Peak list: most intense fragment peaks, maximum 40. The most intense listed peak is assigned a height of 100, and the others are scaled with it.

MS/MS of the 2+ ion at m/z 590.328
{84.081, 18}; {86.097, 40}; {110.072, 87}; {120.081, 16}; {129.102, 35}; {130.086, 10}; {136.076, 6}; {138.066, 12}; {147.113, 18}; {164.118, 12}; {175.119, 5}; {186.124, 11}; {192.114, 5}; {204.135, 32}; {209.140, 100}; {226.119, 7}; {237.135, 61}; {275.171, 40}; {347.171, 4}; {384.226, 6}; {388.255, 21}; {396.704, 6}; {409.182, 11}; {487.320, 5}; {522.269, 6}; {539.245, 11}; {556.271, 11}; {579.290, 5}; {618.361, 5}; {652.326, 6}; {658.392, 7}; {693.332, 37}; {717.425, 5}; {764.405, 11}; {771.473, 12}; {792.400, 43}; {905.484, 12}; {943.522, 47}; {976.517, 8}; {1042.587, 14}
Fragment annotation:
147.113: y1+
204.135: y2+
275.171: y3+
388.255: y4+
487.320: y5+
658.392: y7+
771.473: y8+
943.522: y10+
1042.587: y11+
237.135: b2+
409.182: b4+
522.269: b5+
579.290: b6+
693.332: b7+
347.171: b7++
792.400: b8+
396.704: b8++
905.484: b9+
976.517: b10+
129.102: y1-H2O+
130.086: y1-NH3+
186.124: y2-H2O+
209.140: a2+
764.405: a8+
384.226: int. LGNV
84.081: imm K-NH3
86.097: imm L/I
110.072: imm H
Proposed sequence: HVGDLGNVIAGK - 99%
Modified residues: none
Theoretical neutral mass: 1178.6408 Da
Share of listed intensity explained: 88%
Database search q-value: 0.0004
Residues whose order the peaks leave open: G3-D4

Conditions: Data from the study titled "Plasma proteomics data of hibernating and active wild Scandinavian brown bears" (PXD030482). Sample organism: Ursus arctos arctos. Plasma proteomics of wild subadult Scandinavian brown bears sampled during hibernation (winter) and in the active state (summer). Paired winter and summer samples from the same bears allow identification of proteins linked to hibernation physiology. EDTA plasma denatured with deoxycholate, reduced, alkylated, 50K MWCO filtration, permeate trypsin digested, StageTip desalted; nanoLC (C18, 60 min gradient) Q Exactive HF, data-dependent top-20 HCD, positive mode. Recorded for this sample: material: blood plasma (EDTA); extract: 50K MWCO filter permeate. The sample was digested using trypsin. Peptides were fragmented with HCD and the spectra were recorded on Q Exactive HF.